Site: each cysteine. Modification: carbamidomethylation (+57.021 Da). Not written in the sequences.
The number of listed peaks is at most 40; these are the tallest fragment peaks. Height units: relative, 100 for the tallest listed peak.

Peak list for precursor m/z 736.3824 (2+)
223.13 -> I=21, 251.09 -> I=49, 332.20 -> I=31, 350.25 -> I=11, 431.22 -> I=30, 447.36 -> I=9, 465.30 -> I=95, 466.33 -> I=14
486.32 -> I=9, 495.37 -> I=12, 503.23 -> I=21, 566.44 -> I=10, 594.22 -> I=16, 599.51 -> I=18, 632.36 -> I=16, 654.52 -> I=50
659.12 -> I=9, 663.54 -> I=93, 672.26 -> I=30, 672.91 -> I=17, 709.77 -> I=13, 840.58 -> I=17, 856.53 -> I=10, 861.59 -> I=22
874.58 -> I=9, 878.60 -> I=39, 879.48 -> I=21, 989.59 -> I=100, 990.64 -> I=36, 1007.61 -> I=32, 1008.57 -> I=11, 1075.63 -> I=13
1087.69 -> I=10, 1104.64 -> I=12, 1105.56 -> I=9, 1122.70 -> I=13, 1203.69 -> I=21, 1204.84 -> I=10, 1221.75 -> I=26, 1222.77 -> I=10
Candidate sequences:
  HLVDEPQNLIKK and a calcium ion in place of two protons (+37.947 Da), position not fixed by the fragments, probability 0.90
Fragment ions: a2 = 223.13, b2 = 251.09, b3-H2O = 332.20, b3 = 350.25, b4-H2O = 447.36, b4 = 465.30, b4+i = 466.33, b8^2 = 486.32, b10^2 = 599.51, b5 = 632.36, y11-H2O^2 = 659.12, b11^2 = 663.54, y7 = 840.58, y8 = 1007.61, y8+i = 1008.57, y9-H2O = 1104.64, y9-H2O+i = 1105.56, y9 = 1122.70, y10-H2O = 1203.69, y10-H2O+i = 1204.84, y10 = 1221.75, y10+i = 1222.77

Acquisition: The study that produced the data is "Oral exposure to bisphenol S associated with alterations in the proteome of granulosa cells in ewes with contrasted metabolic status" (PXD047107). Species sampled: Ovis aries. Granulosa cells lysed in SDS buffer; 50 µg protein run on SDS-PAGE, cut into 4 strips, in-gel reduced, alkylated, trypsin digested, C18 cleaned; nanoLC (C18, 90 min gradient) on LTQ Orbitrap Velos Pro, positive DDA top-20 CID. Sample conditions: strain: Ile-de-France; material: granulosa cells from preovulatory follicles; fraction: gel band 2. The protein sample was treated with trypsin for digestion. The experiment used LTQ Orbitrap Velos as its mass spectrometer. MS2 resolution: low (0.5 m/z tolerance).